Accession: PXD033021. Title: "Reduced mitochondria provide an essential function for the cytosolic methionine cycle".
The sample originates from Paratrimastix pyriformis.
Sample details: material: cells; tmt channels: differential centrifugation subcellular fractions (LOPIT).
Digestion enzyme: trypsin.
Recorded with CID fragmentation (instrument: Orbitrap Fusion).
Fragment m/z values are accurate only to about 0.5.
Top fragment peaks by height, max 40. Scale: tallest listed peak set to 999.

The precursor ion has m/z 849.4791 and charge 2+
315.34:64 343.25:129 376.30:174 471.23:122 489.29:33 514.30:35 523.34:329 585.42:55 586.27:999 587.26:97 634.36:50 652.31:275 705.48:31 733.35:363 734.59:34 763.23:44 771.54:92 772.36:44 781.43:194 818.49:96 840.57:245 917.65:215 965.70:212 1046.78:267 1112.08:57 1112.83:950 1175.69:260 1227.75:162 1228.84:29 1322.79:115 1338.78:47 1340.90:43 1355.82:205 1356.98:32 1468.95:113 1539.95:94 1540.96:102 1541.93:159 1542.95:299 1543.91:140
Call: [+229.1629]-LQDFLAEEFK[+229.1629] - 99%
Mods: a TMT 6/10/11-plex tag on the N-terminus and a TMT 6/10/11-plex tag on K10
Chemical formula: C74[13C]8H126N14[15N]2O22
Theoretical neutral mass: 1696.9442 Da
Mass error: -0.3 ppm
Intensity explained: 81%
Precursor neutral mass: 1696.944 Da
Order taken from the database: L5-A6
Peak assignments: y1 +K[+229.1629] = 376.30 | y2 +F = 523.34 | y3 +E = 652.31 | y4 +E = 781.43 | y6 +LA = 965.70 | y7 +F = 1112.83 | y8 +D = 1227.75 | y9 +Q = 1355.82 | b1 +[+229.1629]-L = 343.25 | b2 +Q = 471.23 | b3 +D = 586.27 | b4 +F = 733.35 | b6 +LA = 917.65 | b7 +E = 1046.78 | b8 +E = 1175.69 | b9 +F = 1322.79 | y3-H2O = 634.36 | y9-NH3 = 1338.78 | a1 = 315.34 | a4 = 705.48 | a5 = 818.49 | precursor-H2O 2+ = 840.57 | b3 13C = 587.26 | y8 13C = 1228.84 | y9 13C = 1356.98